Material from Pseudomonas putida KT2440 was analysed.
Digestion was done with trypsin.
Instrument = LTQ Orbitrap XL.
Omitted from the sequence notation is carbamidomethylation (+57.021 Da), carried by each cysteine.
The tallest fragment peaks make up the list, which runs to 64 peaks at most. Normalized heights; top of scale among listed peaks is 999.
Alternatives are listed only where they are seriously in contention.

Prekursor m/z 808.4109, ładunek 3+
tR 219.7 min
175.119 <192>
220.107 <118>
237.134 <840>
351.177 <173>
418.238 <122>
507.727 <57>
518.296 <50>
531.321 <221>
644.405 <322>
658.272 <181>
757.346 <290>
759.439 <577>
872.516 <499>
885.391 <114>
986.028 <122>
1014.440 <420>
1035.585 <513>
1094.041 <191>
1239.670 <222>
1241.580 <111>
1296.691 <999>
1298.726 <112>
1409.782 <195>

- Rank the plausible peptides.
  VHNFCVQELGGFYLDIIKDR (prob. 0.99)

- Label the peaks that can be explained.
  y1 at 175.119, y3 at 418.238, y4 at 531.321, y5 at 644.405, y6 at 759.439, y7 at 872.516, y8 at 1035.585, y8²⁺ at 518.296, y10 at 1239.670, y11 at 1296.691, y12 at 1409.782, y18²⁺ at 1094.041, b2 at 237.134, b3 at 351.177, b5 at 658.272, b6 at 757.346, b7 at 885.391, b8 at 1014.440, b8²⁺ at 507.727, b11 at 1241.580

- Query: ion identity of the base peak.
  It is y11 at m/z 1296.691: the last 11 residues (GGFYLDIIKDR), charge 1+.

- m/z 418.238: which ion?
  The identity of the m/z 418.238 peak is y3: the last 3 residues (KDR), charge 1+.

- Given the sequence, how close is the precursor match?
  The deviation from the calculated m/z of 808.4107 is +0.2 ppm.

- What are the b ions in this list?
  b2, b3, b5, b6, b7, b8 and b11.